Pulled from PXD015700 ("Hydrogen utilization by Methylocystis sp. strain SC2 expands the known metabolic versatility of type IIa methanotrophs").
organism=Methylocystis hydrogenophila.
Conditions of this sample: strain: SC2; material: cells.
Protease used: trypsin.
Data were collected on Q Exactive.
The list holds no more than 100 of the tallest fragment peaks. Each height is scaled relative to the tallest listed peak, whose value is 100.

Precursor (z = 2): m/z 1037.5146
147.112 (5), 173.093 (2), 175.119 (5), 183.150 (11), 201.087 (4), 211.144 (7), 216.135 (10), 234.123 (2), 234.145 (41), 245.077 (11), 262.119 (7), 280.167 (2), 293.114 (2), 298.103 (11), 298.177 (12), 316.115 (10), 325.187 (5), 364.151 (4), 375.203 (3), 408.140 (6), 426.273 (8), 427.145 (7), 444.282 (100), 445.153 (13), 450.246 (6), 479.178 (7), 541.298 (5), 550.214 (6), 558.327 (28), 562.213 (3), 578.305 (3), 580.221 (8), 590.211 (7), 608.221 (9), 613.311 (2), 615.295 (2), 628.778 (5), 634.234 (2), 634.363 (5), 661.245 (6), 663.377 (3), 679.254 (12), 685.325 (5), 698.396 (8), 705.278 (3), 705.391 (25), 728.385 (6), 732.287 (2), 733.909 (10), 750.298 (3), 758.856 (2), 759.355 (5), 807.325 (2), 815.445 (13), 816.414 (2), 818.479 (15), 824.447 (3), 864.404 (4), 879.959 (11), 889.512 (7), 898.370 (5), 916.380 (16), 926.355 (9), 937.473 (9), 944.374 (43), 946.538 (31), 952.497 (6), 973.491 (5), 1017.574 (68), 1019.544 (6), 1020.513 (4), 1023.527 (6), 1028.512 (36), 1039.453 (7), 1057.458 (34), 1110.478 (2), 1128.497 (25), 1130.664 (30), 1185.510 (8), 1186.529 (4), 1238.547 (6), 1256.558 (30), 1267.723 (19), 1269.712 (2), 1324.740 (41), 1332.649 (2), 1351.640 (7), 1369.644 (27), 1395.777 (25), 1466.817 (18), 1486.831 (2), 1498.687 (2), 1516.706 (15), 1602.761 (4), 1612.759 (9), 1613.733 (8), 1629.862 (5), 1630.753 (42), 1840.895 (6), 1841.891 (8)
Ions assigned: 147.112 y1 +K, 234.145 y2 +S, 444.282 y4 +PL, 558.327 y5 +N, 705.391 y6 +F, 818.479 y7 +L, 889.512 y8 +A, 946.538 y9 +G, 1017.574 y10 +A, 1130.664 y11 +I, 1267.723 y12 +H, 634.363 y12(2+), 1324.740 y13 +G, 1395.777 y14 +A, 698.396 y14(2+), 1466.817 y15 +A, 733.909 y15(2+), 1629.862 y16 +Y, 815.445 y16(2+), 879.959 y17(2+) +E, 937.473 y18(2+) +D, 201.087 b2 +EA, 316.115 b3 +D, 445.153 b4 +E, 608.221 b5 +Y, 679.254 b6 +A, 750.298 b7 +A, 807.325 b8 +G, 944.374 b9 +H, 1057.458 b10 +I, 1128.497 b11 +A, 1185.510 b12 +G, 1256.558 b13 +A, 628.778 b13(2+), 1369.644 b14 +L, 685.325 b14(2+), 1516.706 b15 +F, 758.856 b15(2+), 1630.753 b16 +N, 864.404 b17(2+) +P, 1840.895 b18 +L, 216.135 y2-18, 426.273 y4-18, 541.298 y5-17, 298.103 b3-18, 427.145 b4-18, 590.211 b5-18, 661.245 b6-18, 732.287 b7-18, 926.355 b9-18, 1039.453 b10-18, 1110.478 b11-18, 1238.547 b13-18, 1351.640 b14-18, 1498.687 b15-18, 1612.759 b16-18, 1613.733 b16-17, 173.093 a2, 580.221 a5, 916.380 a9, 1602.761 a16, 1028.512 prec-18(2+), 183.150 int(PL-28), 211.144 int(PL), 234.123 int(FN-28), 245.077 int(DE), 262.119 int(FN), 280.167 int(PLS-18), 293.114 int(EY), 298.177 int(PLS), 325.187 int(NPL), 364.151 int(EYA), 375.203 int(LFN), 408.140 int(DEY), 479.178 int(ADEY), 1841.891 b18 13C
Leading candidate: EADEYAAGHIAGALFNPLSK
Confidence: 0.99
Modified residues: none; Molecular formula: C93H140N24O30; Matched intensity: 92%; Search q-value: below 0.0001